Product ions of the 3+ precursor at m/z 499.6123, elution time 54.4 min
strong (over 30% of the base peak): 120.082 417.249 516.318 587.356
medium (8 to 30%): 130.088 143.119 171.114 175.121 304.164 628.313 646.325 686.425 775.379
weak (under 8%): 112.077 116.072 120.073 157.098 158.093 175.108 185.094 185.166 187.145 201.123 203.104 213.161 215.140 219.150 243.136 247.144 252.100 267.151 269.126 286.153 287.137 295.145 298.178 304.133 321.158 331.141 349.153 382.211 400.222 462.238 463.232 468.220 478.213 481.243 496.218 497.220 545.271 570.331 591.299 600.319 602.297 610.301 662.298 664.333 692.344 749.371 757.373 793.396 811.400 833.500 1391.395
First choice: TTLSGGFFVAVIER
Certainty: 99%
Calculated monoisotopic mass: 1495.8035 Da
Precursor mass error: +7.7 ppm
Order not shown by the fragments: L3-F7
Fragment annotation:
y_1: 175.121
y_2: 304.164
y_3: 417.249
y_4: 516.318
y_5: 587.356
y_6: 686.425
y_7: 833.500
b_2: 203.104
b_7: 664.333
b_8: 811.400
y_1-NH3: 158.093
y_2-H2O: 286.153
y_2-NH3: 287.137
y_3-NH3: 400.222
y_5-NH3: 570.331
b_2-H2O: 185.094
b_3-H2O: 298.178
b_7-H2O: 646.325
b_8-H2O: 793.396
a_2: 175.108
int(VA-CO): 143.119
int(VA): 171.114
int(VI-CO): 185.166
int(TL-CO): 187.145
int(LS): 201.123
int(VI): 213.161
int(TL): 215.140
int(FV-CO): 219.150
int(IE): 243.136
int(FV): 247.144
int(FF-CO): 267.151
int(FF): 295.145
int(SGGF): 349.153
F immonium: 120.082

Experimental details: Sampled organism(s): Homo sapiens. Proteins were digested with trypsin. The fragmentation method was HCD.